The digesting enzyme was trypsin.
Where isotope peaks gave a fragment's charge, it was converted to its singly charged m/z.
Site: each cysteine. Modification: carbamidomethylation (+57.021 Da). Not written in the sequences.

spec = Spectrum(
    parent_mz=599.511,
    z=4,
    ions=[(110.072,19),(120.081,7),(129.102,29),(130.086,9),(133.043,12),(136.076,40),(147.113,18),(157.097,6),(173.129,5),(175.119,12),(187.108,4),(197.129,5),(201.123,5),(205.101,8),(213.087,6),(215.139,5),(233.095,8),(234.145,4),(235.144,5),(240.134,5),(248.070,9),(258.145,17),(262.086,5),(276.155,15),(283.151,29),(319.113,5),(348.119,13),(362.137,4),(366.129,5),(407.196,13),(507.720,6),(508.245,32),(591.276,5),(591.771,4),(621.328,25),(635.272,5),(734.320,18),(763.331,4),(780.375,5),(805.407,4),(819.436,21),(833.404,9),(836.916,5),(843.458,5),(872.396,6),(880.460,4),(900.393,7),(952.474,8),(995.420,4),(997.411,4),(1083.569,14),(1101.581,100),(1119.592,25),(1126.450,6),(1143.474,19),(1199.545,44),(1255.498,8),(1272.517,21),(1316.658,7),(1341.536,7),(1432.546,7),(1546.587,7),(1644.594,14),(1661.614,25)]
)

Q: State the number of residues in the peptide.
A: 19 residues in total.

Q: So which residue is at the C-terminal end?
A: The residue is lysine (K).

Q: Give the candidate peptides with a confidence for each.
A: CTVHHQHNEECNDLITMEK
How sure: 99%

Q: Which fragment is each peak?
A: 110.072 (Imm-H); 129.102 (y_1-H2O+); 130.086 (y_1-NH3+); 133.043 (a_1+); 147.113 (y_1+); 258.145 (y_2-H2O+); 262.086 (b_2+); 276.155 (y_2+); 362.137 (TME internal); 407.196 (y_3+); 507.720 (b_8++); 508.245 (y_4+); 621.328 (y_5+); 635.272 (b_5+); 763.331 (b_6+); 872.396 (a_7+); 900.393 (b_7+); 997.411 (b_8-NH3+); 1126.450 (b_9-NH3+); 1143.474 (b_9+); 1255.498 (b_10-NH3+); 1272.517 (b_10+); 1432.546 (b_11+); 1546.587 (b_12+); 1644.594 (b_13-NH3+); 1661.614 (b_13+)